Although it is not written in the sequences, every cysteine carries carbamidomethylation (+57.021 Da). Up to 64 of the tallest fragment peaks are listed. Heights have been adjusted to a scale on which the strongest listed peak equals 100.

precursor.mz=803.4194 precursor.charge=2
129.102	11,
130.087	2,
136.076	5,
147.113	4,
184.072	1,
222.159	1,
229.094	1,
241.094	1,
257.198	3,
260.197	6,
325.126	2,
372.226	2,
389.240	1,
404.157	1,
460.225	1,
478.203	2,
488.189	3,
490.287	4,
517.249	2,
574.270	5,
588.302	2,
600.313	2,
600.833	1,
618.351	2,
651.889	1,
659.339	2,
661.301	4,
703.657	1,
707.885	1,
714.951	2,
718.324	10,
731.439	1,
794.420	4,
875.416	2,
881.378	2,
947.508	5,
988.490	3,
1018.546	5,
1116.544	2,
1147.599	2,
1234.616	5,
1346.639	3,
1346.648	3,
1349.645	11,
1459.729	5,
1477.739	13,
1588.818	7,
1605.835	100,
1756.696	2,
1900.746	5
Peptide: KKDSEASEIQTELK
Conf.: 99%
Precursor mass error: -0.9 ppm
Share of listed intensity explained: 75%
Bonds covered: 12 of 13
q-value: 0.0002
Source protein: Variant surface glycoprotein MITAT 1.2 (P26332)
Residues: 311-324
Taxon: Trypanosoma brucei
Stretches of unproven order: S7-E8
Peak labels:
129.102	11 [y1-H2O],
130.087	2 [y1-NH3],
136.076	5 [unknown],
147.113	4 [y1],
184.072	1 [unknown],
222.159	1 [unknown],
229.094	1 [unknown],
241.094	1 [unknown],
257.198	3 [b2],
260.197	6 [y2],
325.126	2 [unknown],
372.226	2 [b3],
389.240	1 [y3],
404.157	1 [unknown],
460.225	1 [unknown],
478.203	2 [unknown],
488.189	3 [unknown],
490.287	4 [y4],
517.249	2 [unknown],
574.270	5 [unknown],
588.302	2 [b5],
600.313	2 [unknown],
600.833	1 [unknown],
618.351	2 [y5],
651.889	1 [unknown],
659.339	2 [b6],
661.301	4 [unknown],
703.657	1 [unknown],
707.885	1 [unknown],
714.951	2 [unknown],
718.324	10 [unknown],
731.439	1 [y6],
794.420	4 [precursor-H2O^2+],
875.416	2 [b8],
881.378	2 [unknown],
947.508	5 [y8],
988.490	3 [b9],
1018.546	5 [y9],
1116.544	2 [b10],
1147.599	2 [y10],
1234.616	5 [y11],
1346.639	3 [b12],
1346.648	3 [unknown],
1349.645	11 [y12],
1459.729	5 [b13],
1477.739	13 [y13],
1588.818	7 [unknown],
1605.835	100 [precursor],
1756.696	2 [unknown],
1900.746	5 [unknown]

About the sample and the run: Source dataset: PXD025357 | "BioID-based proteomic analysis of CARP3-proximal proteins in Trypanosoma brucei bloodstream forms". Source species: Trypanosoma brucei. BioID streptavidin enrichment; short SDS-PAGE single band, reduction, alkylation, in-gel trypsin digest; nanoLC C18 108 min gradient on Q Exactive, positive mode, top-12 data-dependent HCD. Recorded for this sample: material: cells; time: bloodstream form. Enzymatic digestion was performed using trypsin. Which instrument? Q Exactive. Peaks come from MaxQuant's processed lists, in which most multiply charged fragments are given as 1+.